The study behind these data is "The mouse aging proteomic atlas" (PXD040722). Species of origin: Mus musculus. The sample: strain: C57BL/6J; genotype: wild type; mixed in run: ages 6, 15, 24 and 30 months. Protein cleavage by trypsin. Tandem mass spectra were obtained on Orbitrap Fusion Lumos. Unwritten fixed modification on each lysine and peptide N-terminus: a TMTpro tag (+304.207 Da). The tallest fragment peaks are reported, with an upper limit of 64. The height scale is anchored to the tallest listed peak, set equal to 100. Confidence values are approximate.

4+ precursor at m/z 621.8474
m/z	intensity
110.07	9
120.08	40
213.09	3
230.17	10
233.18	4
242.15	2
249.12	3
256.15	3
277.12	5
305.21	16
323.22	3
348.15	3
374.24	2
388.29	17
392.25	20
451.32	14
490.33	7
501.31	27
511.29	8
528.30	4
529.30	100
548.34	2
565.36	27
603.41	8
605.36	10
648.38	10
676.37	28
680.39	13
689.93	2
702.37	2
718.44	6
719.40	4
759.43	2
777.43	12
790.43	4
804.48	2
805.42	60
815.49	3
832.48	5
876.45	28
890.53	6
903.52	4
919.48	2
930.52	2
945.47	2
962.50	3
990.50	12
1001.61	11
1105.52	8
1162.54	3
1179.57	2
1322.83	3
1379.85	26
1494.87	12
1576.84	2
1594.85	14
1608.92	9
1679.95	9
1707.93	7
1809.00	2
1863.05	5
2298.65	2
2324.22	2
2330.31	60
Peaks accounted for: 110.07 (imm. H); 120.08 (imm. F); 213.09 (int(PD)); 249.12 (int(FE-CO)); 256.15 (b2-H2O²⁺); 277.12 (int(FE)); 305.21 (cleaved tag); 348.15 (int(FEA)); 392.25 (b1); 451.32 (y1); 490.33 (int(GK)); 501.31 (a2); 511.29 (b2-H2O); 529.30 (b2); 548.34 (y2-NH3); 565.36 (y2); 603.41 (int(GKL)); 605.36 (int(N(+0.98)GK)); 648.38 (a3); 676.37 (b3); 680.39 (y3); 718.44 (int(N(+0.98)GKL)); 719.40 (int(NN(+0.98)GK)); 759.43 (y4-H2O); 805.42 (b4); 876.45 (b5); 890.53 (y5); 962.50 (a6); 990.50 (b6); 1105.52 (b7); 1162.54 (b8); 1322.83 (y6); 1379.85 (y7); 1494.87 (y8); 1576.84 (b9-H2O); 1594.85 (b9); 1608.92 (y9); 1679.95 (y10); 1707.93 (b10); 1809.00 (y11)
Plausible peptides:
#1 SHFEANN(+0.98)GKLPDNK: very strong, 99%
Share of listed intensity explained: 78%; Protein: Leucine--tRNA ligase, cytoplasmic (Lars1, Q8BMJ2); Position in protein: 959-972; Observed mass: 2483.360 Da; Residues the ladder does not order: none